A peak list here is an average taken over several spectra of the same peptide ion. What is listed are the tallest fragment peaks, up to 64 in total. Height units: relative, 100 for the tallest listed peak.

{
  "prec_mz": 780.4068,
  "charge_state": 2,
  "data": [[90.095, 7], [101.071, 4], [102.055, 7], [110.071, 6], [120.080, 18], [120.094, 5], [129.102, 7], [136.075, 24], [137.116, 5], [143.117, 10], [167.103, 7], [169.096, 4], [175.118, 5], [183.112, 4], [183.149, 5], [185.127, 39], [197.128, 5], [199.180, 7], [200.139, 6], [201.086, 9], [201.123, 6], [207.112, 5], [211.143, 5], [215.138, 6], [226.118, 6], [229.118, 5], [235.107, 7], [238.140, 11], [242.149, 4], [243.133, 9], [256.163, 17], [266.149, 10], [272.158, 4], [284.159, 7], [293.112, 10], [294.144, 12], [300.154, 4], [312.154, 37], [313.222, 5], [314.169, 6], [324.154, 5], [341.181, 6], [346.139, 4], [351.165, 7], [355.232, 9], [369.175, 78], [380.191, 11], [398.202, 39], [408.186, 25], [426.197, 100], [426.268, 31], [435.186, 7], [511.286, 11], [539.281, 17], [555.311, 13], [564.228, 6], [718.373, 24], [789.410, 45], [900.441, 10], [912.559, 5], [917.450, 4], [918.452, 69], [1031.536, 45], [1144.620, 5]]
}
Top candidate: QSLGGLIEAYEAVAR(-nh3)
Certainty: 60%
Ions assigned: 101.071 = a1; 102.055 = imm E; 136.075 = imm Y; 242.149 = internal AVA; 300.154 = internal EAV; 312.154 = b3-NH3; 314.169 = internal IEA; 369.175 = b4-NH3; 426.197 = b5-NH3; 435.186 = internal AYEA; 539.281 = b6-NH3

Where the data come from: Derived from Escherichia coli. How were the ions fragmented? By HCD.